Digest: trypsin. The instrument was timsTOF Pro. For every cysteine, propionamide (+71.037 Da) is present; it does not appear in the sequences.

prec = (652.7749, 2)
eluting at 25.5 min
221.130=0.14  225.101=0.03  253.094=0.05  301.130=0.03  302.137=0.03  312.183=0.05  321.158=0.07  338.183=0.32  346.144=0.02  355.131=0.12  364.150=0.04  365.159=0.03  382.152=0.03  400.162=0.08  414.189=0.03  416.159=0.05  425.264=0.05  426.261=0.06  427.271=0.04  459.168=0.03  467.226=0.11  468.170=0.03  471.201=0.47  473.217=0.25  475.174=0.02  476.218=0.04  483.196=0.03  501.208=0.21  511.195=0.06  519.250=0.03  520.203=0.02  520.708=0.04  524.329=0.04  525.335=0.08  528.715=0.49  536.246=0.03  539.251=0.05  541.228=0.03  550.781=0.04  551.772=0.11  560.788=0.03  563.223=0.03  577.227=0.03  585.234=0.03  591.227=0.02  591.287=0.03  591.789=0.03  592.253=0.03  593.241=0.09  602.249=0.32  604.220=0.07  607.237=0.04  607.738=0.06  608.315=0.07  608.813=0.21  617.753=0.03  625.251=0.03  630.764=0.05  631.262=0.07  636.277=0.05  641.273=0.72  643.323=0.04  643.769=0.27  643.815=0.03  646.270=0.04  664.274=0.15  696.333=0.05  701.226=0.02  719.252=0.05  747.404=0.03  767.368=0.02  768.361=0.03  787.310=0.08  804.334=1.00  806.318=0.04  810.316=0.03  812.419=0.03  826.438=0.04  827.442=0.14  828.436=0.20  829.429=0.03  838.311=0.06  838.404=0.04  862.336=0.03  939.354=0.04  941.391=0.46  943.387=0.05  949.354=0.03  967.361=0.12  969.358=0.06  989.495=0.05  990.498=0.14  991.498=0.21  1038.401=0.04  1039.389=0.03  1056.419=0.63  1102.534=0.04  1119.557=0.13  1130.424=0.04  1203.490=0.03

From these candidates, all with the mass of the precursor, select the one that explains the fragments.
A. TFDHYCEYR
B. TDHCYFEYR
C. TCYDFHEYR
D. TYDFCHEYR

TFDHYCEYR, choice A. Matched b and y ions: 16 for A, 7 for B, 7 for C and 8 for D.

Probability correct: 0.99
Ions assigned:
338.18  y2
467.23  y3
641.27  y4
804.33  y5
941.39  y6
471.20  y6²⁺
1056.42  y7
528.72  y7²⁺
1203.49  y8
602.25  y8²⁺
364.15  b3
501.21  b4
664.27  b5
838.31  b6
967.36  b7
1130.42  b8
321.16  y2-NH3
787.31  y5-NH3
1038.40  y7-H2O
1039.39  y7-NH3
520.20  y7-NH3²⁺
593.24  y8-H2O²⁺
346.14  b3-H2O
483.20  b4-H2O
949.35  b7-H2O
475.17  b7-H2O²⁺
221.13  a2
473.22  a4
636.28  a5
643.77  parent-H2O²⁺
253.09  internal DH
301.13  internal HY
400.16  internal FDH
416.16  internal DHY
563.22  internal FDHY
604.22  internal HYCE
Probable co-eluting peptide: SPQYCQVIHR, 2+, precursor 651.33. Ions: y3 425.26, y4 524.33, y6 826.44, y7 989.50